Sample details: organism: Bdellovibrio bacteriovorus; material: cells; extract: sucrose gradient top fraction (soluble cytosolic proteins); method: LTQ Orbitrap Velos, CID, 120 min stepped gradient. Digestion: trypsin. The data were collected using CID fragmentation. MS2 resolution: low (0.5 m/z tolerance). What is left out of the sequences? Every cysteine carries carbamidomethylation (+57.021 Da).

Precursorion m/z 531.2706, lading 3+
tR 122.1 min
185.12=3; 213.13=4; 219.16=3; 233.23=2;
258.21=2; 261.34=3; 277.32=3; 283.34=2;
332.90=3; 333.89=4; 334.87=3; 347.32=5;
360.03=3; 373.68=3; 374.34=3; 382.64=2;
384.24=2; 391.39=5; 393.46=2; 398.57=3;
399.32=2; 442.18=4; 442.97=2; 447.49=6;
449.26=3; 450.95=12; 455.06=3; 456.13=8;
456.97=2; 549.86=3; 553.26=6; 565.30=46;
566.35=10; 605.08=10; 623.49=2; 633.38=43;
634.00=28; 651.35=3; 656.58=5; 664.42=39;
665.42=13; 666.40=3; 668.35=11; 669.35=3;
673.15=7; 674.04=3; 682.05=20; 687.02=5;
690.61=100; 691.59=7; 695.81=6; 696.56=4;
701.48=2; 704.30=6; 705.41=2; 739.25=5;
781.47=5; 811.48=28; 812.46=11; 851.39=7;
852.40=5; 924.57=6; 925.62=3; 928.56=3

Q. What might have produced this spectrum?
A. DPNGFHLFVAFAEK
Chance of being right: 0.99
Next best: none found

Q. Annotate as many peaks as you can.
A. 347.32 -> y3+, 565.30 -> y5+, 664.42 -> y6+, 811.48 -> y7+, 924.57 -> y8+, 605.08 -> y10++, 633.38 -> y11++, 690.61 -> y12++, 213.13 -> b2+, 384.24 -> b4+, 668.35 -> b6+, 781.47 -> b7+, 928.56 -> b8+, 549.86 -> b10++, 623.49 -> b11++, 258.21 -> y2-H2O+, 651.35 -> b6-NH3+, 185.12 -> a2+, 566.35 -> y5+ iso1, 665.42 -> y6+ iso1, 669.35 -> b6+ iso1, 812.46 -> y7+ iso1, 925.62 -> y8+ iso1

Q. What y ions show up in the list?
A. y3, y5, y6, y7, y8, y10, y11 and y12.

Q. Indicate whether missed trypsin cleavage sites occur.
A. It has none.